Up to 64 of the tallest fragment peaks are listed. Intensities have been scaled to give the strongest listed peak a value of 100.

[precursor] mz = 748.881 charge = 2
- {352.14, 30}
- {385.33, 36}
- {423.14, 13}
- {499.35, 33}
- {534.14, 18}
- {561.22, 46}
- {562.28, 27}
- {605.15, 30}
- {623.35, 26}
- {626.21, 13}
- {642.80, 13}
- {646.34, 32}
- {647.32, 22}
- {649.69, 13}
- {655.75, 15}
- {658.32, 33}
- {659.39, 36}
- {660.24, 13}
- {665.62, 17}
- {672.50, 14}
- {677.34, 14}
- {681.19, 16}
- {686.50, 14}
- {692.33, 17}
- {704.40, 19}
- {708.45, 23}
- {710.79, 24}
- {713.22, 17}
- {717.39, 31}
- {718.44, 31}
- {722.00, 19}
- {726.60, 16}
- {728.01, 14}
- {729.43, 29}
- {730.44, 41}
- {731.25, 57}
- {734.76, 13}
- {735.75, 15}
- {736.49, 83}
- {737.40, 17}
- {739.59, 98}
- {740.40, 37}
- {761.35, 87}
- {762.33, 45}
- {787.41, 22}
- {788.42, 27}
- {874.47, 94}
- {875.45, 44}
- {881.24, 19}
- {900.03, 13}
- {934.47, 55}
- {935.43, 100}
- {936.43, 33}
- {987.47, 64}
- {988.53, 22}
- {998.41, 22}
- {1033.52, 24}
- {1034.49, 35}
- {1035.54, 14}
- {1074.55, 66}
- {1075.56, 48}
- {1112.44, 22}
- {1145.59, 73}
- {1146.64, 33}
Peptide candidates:
  M(ox)GFASLIDFNPIR [99%]
PTMs: oxidation on M1
Formula: C68H105N17O19S
Theoretical neutral mass: 1495.7493 Da
Cleavages seen: 8 of 12
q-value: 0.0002
Observed mass: 1495.747 Da
Assigned peaks: b3+ at 352.14, y3+ at 385.33, b4+ at 423.14, y4+ at 499.35, b6+ at 623.35, y5+ at 646.34, precursor-H2O++ at 739.59, y6+ at 761.35, y6+ iso1 at 762.33, y7+ at 874.47, y7+ iso1 at 875.45, y8+ at 987.47, y8+ iso1 at 988.53, b9+ at 998.41, y9+ at 1074.55, y9+ iso1 at 1075.56, b10+ at 1112.44, y10+ at 1145.59, y10+ iso1 at 1146.64

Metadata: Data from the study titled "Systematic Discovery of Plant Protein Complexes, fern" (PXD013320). Sample from Ceratopteris richardii. The protease here was trypsin. Spectra were acquired on Orbitrap Fusion. Fragment tolerance: 0.5 m/z.